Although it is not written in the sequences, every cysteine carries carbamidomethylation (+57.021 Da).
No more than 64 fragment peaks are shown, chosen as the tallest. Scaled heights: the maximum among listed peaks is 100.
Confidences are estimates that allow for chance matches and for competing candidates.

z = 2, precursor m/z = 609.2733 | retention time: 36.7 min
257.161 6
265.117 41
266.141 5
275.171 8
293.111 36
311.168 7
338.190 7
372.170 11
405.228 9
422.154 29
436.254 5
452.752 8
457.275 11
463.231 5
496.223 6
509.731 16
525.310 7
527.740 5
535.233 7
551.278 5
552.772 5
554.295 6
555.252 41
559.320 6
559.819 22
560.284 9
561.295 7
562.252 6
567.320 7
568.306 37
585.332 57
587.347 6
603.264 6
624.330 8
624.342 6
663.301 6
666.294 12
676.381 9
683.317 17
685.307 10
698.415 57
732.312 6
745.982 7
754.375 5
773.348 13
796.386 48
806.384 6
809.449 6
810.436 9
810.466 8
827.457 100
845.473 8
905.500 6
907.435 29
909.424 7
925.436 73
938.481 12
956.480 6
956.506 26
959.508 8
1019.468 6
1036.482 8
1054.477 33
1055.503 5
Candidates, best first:
1) YEELQS(+79.97)LAGK - 80%
2) YEELQVT(+79.97)AGK - 20%
Different peptides fit this precursor.
Neutral mass: 1216.532 Da
Peaks accounted for (best match): 257.161 [y3-H2O]; 265.117 [a2]; 275.171 [y3]; 293.111 [b2]; 422.154 [b3]; 457.275 [y5-H3PO4]; 463.231 [y8^2]; 527.740 [y9^2]; 535.233 [b4]; 555.252 [y5]; 560.284 [prec-H3PO4^2]; 585.332 [y6-H3PO4]; 663.301 [b5]; 666.294 [y6-NH3]; 683.317 [y6]; 698.415 [y7-H3PO4]; 732.312 [b6-H3PO4]; 796.386 [y7]; 827.457 [y8-H3PO4]; 907.435 [y8-H2O]; 925.436 [y8]; 956.506 [y9-H3PO4]; 1036.482 [y9-H2O]; 1054.477 [y9]

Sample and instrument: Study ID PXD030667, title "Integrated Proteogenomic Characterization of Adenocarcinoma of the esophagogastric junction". The sample is from Homo sapiens. enzyme=trypsin. Measured on autoflex.